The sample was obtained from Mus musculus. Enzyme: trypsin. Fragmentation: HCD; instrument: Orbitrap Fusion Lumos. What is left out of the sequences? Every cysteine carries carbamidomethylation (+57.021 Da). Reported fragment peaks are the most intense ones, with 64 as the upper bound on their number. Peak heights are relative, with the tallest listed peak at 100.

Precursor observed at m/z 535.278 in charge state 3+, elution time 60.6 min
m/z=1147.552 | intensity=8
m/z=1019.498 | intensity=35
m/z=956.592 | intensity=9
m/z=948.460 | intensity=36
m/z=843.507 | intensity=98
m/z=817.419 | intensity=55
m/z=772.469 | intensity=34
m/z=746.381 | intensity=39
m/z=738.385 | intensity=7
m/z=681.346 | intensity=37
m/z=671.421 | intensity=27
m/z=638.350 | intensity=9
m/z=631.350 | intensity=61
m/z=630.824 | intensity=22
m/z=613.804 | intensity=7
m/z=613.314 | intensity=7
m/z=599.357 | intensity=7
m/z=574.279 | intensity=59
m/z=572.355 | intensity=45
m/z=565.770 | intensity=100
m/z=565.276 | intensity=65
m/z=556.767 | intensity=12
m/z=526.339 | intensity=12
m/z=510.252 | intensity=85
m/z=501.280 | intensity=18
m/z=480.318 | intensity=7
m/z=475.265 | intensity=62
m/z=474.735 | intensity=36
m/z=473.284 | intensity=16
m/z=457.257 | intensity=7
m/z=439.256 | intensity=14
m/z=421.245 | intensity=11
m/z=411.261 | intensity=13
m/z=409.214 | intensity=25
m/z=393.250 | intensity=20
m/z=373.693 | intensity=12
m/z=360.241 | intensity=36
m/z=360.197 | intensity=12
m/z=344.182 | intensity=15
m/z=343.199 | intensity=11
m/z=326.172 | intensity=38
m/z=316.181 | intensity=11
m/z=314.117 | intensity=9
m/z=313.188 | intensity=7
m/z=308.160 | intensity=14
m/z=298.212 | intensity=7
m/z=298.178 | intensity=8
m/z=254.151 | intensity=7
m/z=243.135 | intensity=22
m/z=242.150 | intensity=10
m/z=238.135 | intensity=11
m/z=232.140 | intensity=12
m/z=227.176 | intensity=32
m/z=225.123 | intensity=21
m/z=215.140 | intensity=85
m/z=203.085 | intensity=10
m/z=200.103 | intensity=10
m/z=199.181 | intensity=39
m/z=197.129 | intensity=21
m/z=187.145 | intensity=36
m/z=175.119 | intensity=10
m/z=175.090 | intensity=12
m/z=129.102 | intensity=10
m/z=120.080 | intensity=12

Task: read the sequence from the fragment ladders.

Precursor neutral mass is 1602.812 Da (m/z 535.278, charge state 3+).

Reading the y ions from the C-terminus, with water plus a proton (19.018) as the start:
y1 175.119: +156.101 = R
y2 232.140: +57.021 = G
y3 360.241: +128.101 = K
y4 475.265: +115.024 = tentatively D
y 631.350: +156.085 = tentatively R, or G + V, order unknown
y 746.381: +115.031 = D
y 817.419: +71.038 = A
y 948.460: +131.041 = M
y 1019.498: +71.038 = A
y 1147.552: +128.054 = Q
Last y ion to whole peptide (MH+): 456.27 = an unread stretch

Stepping through the b ions from the N-terminus, beginning from a proton (1.007):
b2 243.135: +242.128 = tentatively E + L/I, or K + N, order unknown
b3 344.182: +101.047 = T

From b 344.182, y 1147.552 and the neutral mass: 113.09 = L/I

These steps get as far as <gap 242.128>TLQAMAD<gap 156.085><gap 115.024>KGR, leaving the gaps open. Leu and Ile weigh the same, so both are written L.

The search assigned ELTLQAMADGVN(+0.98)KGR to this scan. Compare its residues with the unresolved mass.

EL weighs 242.127, for the gap of 242.128.
GV weighs 156.090, for the gap of 156.085.
N(+0.98) weighs 115.027, for the gap of 115.024.
Its calculated mass is 1602.804 Da, and the precursor gives 1602.812.

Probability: 99%
Identified fragments: 175.119 y1, 232.140 y2, 360.241 y3, 475.265 y4, 238.135 y4++, 631.350 y6, 316.181 y6++, 746.381 y7, 373.693 y7++, 817.419 y8, 409.214 y8++, 948.460 y9, 474.735 y9++, 1019.498 y10, 510.252 y10++, 1147.552 y11, 574.279 y11++, 630.824 y12++, 681.346 y13++, 243.135 b2, 344.182 b3, 457.257 y4-H2O, 565.276 y11-H2O++, 565.770 y11-NH3++, 225.123 b2-H2O, 326.172 b3-H2O, 439.256 b4-H2O, 638.350 b6-H2O, 215.140 a2, 175.090 internal-AM-CO, 200.103 internal-QA, 203.085 internal-AM, 242.150 internal-LQ, 313.188 internal-LQA, 343.199 internal-TLQ